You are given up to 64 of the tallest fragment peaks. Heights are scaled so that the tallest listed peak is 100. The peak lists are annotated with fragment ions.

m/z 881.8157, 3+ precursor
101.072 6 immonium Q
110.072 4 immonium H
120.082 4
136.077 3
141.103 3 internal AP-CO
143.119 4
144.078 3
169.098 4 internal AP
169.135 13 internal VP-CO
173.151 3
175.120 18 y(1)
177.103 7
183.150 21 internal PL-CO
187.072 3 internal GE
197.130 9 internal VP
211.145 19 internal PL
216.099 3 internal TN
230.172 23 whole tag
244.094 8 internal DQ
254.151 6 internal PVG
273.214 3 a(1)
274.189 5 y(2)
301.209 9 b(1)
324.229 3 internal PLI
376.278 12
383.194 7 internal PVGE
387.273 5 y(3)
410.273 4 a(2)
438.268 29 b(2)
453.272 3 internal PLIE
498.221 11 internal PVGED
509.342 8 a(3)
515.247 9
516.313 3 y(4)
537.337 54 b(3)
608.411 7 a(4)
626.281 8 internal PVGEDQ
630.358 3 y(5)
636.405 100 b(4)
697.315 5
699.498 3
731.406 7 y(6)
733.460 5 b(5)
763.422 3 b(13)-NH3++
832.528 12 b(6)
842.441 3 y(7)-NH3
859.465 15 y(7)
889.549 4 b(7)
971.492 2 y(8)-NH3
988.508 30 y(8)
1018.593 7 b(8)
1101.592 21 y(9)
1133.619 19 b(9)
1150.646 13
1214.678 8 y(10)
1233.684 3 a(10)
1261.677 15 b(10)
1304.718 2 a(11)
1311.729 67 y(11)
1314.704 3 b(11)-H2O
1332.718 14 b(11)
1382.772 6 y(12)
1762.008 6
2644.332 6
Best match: (tmt)-AHVVPVGEDQAPLIEQTNEIVR
Confidence: 99%
Formula: C113[13C]4H192N31[15N]O37
Theoretical neutral mass: 2642.4231 Da
Mass error: +0.8 ppm
Protein match: Tryptophan--tRNA ligase (trpS, Q0KEA6)
Residues whose order the peaks leave open: none

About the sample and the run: The analysed material came from Cupriavidus necator H16. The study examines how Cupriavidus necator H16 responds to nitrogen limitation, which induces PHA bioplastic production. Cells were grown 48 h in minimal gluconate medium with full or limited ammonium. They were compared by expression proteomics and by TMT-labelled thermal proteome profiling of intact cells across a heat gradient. The sample: strain: H16; material: cells. Protease used: trypsin. What were the spectra measured on? Q Exactive. These are deconvoluted peaks, so an ion of higher charge, the precursor included, can appear at its 1+ m/z.